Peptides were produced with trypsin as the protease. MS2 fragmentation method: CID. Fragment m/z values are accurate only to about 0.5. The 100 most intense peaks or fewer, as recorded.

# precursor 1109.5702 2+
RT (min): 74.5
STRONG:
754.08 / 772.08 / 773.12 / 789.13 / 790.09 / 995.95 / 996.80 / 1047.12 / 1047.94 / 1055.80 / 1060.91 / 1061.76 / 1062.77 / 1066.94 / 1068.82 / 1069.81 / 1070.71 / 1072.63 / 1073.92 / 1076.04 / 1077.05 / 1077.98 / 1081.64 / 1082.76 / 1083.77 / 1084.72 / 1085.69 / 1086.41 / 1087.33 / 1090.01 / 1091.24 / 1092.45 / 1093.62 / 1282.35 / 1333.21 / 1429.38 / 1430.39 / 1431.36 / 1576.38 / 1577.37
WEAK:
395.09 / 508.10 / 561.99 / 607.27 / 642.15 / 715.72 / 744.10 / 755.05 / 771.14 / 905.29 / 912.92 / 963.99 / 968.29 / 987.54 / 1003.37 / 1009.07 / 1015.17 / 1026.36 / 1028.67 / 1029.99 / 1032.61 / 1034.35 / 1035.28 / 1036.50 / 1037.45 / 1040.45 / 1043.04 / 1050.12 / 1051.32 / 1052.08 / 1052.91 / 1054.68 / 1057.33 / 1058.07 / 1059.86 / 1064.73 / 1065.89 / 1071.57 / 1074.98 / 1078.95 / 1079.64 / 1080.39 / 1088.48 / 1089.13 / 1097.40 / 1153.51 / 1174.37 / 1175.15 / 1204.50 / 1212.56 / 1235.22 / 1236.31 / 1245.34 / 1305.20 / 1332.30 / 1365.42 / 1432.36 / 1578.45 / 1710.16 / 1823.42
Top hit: LNPTSEFPPGLEDTLVLTM[+15.9949]K 99%
Mods: oxidation on M19 | Chemical formula: C99H160N22O33S | Precursor mass error: +0.9 ppm | Cleavages seen: 8 of 19 | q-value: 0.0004 | Order not fixed by the main ion series: L1-N2, P3-E6, P8-G10, E12-L15, T18-K20
Peak identities:
| m/z | ion |
|---|---|
| 395.09 | y3 |
| 508.10 | y4 |
| 607.27 | y5 |
| 642.15 | b6 |
| 715.72 | y13^2 |
| 789.13 | y14^2 or b7 |
| 995.95 | y18^2 |
| 1040.45 | b10 |
| 1153.51 | b11 |
| 1429.38 | y13 |
| 1430.39 | y13 13C |